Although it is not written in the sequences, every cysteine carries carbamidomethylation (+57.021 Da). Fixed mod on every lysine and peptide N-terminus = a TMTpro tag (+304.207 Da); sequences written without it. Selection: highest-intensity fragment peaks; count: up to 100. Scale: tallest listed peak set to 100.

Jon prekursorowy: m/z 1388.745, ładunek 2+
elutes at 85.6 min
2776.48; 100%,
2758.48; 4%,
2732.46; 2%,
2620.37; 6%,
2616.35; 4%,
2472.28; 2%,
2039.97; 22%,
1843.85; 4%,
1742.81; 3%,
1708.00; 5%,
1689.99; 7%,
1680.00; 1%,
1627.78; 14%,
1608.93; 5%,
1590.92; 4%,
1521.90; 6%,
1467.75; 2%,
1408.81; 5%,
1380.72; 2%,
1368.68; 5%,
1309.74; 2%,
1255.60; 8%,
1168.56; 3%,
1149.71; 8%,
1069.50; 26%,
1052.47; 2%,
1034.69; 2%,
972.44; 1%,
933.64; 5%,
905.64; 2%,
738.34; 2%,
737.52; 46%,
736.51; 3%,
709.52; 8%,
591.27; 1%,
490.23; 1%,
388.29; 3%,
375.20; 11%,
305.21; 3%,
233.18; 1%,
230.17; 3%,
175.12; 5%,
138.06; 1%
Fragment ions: 2776.48 = parent; 737.52 = b1; 1069.50 = y9; 2039.97 = y18; 1627.78 = y14; 375.20 = y3; 1149.71 = b5; 1255.60 = y11; 709.52 = a1; 1689.99 = b10-H2O; 1521.90 = b8; 175.12 = y1; 933.64 = b3; 1708.00 = b10; 1368.68 = y12; 1608.93 = b9; 1408.81 = b7; 1843.85 = y16; 1590.92 = b9-H2O; 1168.56 = y10; 305.21 = whole tag; 1742.81 = y15; 1052.47 = y9-NH3; 738.34 = y6; 1309.74 = b6; 905.64 = a3; 1034.69 = b4; 1467.75 = y13; 591.27 = y5; 1680.00 = a10; 490.23 = y4; 972.44 = y8
Call: KPVTDCVISVPSFFTDAER, confident
Mods: only the fixed ones; Molecular formula: C112[13C]14H200N26[15N]4O37S; Theoretical neutral mass: 2775.4762 Da; Explained intensity: 91%; Source protein: Heat shock protein 105 kDa (Hsph1, Q66HA8); Location: 135-153; Neutral mass: 2775.475 Da; Residues whose order the peaks leave open: P2-V3, S12-F13, A17-E18

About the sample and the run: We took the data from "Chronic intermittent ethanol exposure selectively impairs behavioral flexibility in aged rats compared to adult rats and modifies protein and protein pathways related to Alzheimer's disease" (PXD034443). In terms of species, the sample is from Rattus norvegicus. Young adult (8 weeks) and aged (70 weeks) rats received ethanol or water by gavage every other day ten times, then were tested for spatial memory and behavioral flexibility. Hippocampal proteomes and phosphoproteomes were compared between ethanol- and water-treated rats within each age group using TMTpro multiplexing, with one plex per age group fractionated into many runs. Recorded for this sample: material: hippocampus; time: young adult (8 weeks old at start); tmt mix: ethanol gavage and water gavage rats; fraction: 10. Enzymatic digestion was performed using trypsin. The measurements were made on Q Exactive HF.